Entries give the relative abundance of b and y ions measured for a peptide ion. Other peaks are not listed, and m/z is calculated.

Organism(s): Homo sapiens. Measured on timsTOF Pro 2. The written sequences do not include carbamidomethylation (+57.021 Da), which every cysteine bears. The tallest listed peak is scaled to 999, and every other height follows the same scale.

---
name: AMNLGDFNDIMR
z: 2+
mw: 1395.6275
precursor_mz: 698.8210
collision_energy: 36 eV
data:
  317.128: 896  # b3
  419.243: 619  # y3
  602.260: 445  # b6
  648.313: 503  # y5
  795.382: 432  # y6
  910.409: 541  # y7
  967.430: 999  # y8
  978.399: 735  # b9
  1194.557: 226  # y10

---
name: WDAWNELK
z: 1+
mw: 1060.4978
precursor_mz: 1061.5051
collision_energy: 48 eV
data:
  373.151: 999  # b3
  503.282: 716  # y4
  673.273: 566  # b5
  689.362: 716  # y5
  760.399: 669  # y6
  802.315: 574  # b6
  875.426: 795  # y7
  915.400: 629  # b7

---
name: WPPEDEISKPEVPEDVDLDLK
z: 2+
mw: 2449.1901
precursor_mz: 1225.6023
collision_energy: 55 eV
data:
  375.224: 961  # y3
  702.403: 509  # y6
  867.388: 971  # b7
  1043.526: 999  # y9
  1082.515: 895  # b9
  1142.594: 961  # y10
  1368.689: 368  # y12
  1633.774: 641  # b14

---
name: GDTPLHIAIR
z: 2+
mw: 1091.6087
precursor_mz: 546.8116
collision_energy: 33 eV
data:
  274.103: 999  # b3
  359.240: 355  # y3
  472.324: 130  # y4
  609.383: 414  # y5
  722.467: 124  # y6
  819.520: 497  # y7